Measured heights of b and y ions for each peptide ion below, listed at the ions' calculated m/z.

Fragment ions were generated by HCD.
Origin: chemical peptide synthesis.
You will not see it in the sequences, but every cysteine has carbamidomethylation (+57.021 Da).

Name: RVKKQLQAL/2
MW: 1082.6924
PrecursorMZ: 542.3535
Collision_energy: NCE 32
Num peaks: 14
132.1019 149 y1+
203.1390 75 y2+
256.1768 81 b2+
320.7163 119 b5++
331.1976 98 y3+
377.2583 344 b6++
384.2718 180 b3+
441.2876 999 b7++
444.2816 49 y4+
476.8062 973 b8++
512.3667 213 b4+
640.4253 300 b5+
753.5094 326 b6+
881.5679 150 b7+

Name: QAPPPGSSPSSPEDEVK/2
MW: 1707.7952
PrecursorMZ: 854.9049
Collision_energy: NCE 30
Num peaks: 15
147.1128 98 y1+
200.1030 46 b2+
246.1812 83 y2+
297.1557 67 b3+
375.2238 49 y3+
394.2085 45 b4+
490.2508 40 y4+
658.3043 73 y13++
706.8306 487 y14++
716.3461 116 y6+
755.3570 999 y15++
987.4630 282 y9+
1074.4950 67 y10+
1315.6012 166 y13+
1412.6539 169 y14+

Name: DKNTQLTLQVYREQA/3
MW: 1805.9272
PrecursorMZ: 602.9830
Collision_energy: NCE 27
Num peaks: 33
218.1135 36 y2+
230.1135 19 b4++
244.1292 72 b2+
294.1428 45 b5++
333.6639 23 y5++
347.1561 12 y3+
350.6848 37 b6++
358.1721 27 b3+
383.1981 99 y6++
401.2087 239 b7++
447.2274 60 y7++
457.7507 102 b8++
459.2198 46 b4+
503.2572 171 y4+
503.7694 56 y8++
521.7800 98 b9++
554.2933 22 y9++
571.3142 72 b10++
587.2784 231 b5+
610.8353 12 y10++
666.3206 999 y5+
700.3624 237 b6+
730.8964 59 b12++
765.3890 886 y6+
795.4177 89 b13++
801.4101 334 b7+
859.4470 51 b14++
893.4476 624 y7+
914.4942 166 b8+
1006.5316 144 y8+
1042.5527 150 b9+
1107.5793 46 y9+
1141.6212 23 b10+

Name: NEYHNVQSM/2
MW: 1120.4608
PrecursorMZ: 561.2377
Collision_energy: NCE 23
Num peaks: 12
150.0583 277 y1+
237.0903 999 y2+
244.0928 119 b2+
365.1489 76 y3+
443.1961 212 b7++
486.7121 318 b8++
544.2150 74 b4+
658.2579 96 b5+
757.3264 308 b6+
878.3825 142 y7+
885.3849 810 b7+
972.4170 165 b8+

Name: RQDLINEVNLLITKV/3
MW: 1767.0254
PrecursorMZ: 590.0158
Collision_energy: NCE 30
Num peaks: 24
118.0863 67 y1+
246.1812 324 y2+
313.6847 57 b5++
347.2289 383 y3+
370.7061 82 b6++
400.1939 222 b3+
435.2274 477 b7++
460.3130 420 y4+
484.7616 139 b8++
513.2780 846 b4+
541.7831 148 b9++
573.3970 479 y5+
598.3251 403 b10++
626.3621 828 b5+
686.4811 150 y6+
740.4050 443 b6+
800.5240 695 y7+
869.4476 999 b7+
899.5924 192 y8+
968.5160 195 b8+
1028.6350 78 y9+
1082.5588 245 b9+
1142.6780 84 y10+
1195.6429 73 b10+

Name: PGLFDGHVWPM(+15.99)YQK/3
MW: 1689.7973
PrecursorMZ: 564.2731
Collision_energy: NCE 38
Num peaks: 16
147.1128 834 y1+
155.0815 999 b2+
268.1656 335 b3+
275.1714 166 y2+
362.6743 617 b7++
412.2085 174 b8++
438.2347 263 y3+
505.2481 227 b9++
530.2609 273 b5+
585.2701 100 y4+
627.2922 248 b11++
682.3229 876 y5+
724.3413 461 b7+
823.4097 275 b8+
868.4022 218 y6+
1009.4890 154 b9+

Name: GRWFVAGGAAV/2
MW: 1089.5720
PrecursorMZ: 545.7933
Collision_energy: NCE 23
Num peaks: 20
118.0863 231 y1+
159.0946 13 imm. W
189.1234 453 y2+
214.1299 12 b2+
260.1605 34 y3+
317.1819 16 y4+
374.2034 58 y5+
387.7059 14 b7++
416.2166 148 b8++
445.2405 95 y6+
451.7352 792 b9++
487.2538 424 b10++
544.3090 25 y7+
547.2776 63 b4+
646.3460 209 b5+
717.3831 222 b6+
774.4045 79 b7+
831.4260 252 b8+
902.4631 999 b9+
973.5002 488 b10+

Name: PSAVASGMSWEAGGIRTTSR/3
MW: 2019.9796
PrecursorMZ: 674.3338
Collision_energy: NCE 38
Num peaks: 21
175.1190 381 y1+
185.0921 353 b2+
256.1292 671 b3+
262.1510 29 y2+
355.1976 134 b4+
363.1987 30 y3+
395.7301 25 y7++
424.2408 35 y8++
459.7594 222 y9++
464.2463 109 y4+
524.2807 22 y10++
617.3204 103 y11++
660.8364 189 y12++
726.3566 79 y13++
754.8674 365 y14++
798.3834 647 y15++
833.9019 999 y16++
883.4362 324 y17++
918.5115 43 y9+
918.9547 307 y18++
962.4707 452 y19++